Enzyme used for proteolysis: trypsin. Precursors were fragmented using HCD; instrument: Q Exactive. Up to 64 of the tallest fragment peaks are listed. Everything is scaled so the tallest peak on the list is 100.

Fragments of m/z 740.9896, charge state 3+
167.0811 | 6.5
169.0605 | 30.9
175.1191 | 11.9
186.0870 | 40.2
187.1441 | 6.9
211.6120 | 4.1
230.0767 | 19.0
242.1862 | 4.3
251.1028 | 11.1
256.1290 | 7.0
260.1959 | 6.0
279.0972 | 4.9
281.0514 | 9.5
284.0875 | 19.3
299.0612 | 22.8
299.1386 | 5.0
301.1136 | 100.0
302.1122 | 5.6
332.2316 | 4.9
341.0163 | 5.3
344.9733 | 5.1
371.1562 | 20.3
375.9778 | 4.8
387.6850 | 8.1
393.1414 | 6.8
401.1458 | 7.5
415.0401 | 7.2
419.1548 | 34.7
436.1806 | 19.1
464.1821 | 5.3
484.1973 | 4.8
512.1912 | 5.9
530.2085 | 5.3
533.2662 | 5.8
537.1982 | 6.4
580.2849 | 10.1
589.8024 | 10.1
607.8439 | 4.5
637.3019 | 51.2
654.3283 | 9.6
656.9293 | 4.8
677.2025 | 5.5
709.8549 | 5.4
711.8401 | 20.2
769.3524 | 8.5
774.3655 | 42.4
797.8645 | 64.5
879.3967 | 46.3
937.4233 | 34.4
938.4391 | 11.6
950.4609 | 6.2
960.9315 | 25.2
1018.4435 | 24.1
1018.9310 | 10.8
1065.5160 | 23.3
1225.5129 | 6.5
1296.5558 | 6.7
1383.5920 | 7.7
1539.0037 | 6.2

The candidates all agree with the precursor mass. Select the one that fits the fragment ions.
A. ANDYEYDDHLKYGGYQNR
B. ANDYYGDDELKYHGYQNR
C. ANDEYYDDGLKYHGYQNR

Result: B, ANDYYGDDELKYHGYQNR. Matching the b and y ions to the spectrum gives 9 for A, 19 for B and 13 for C.

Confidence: high
Fragment assignments: b2-17 (169.0605), y1 (175.1191), b2 (186.0870), internal ND (230.0767), internal LK (242.1862), internal DY-28 (251.1028), internal DY (279.0972), b3-17 (284.0875), b3 (301.1136), y6^2 (387.6850), internal NDY (393.1414), a4 (436.1806), b4 (464.1821), y8^2 (533.2662), y4 (580.2849), y9^2 (589.8024), y5 (637.3019), y10^2 (654.3283), y11^2 (711.8401), y12^2 (769.3524), y6 (774.3655), y13^2 (797.8645), y14^2 (879.3967), y7 (937.4233), y15^2 (960.9315), y16^2 (1018.4435), y8 (1065.5160)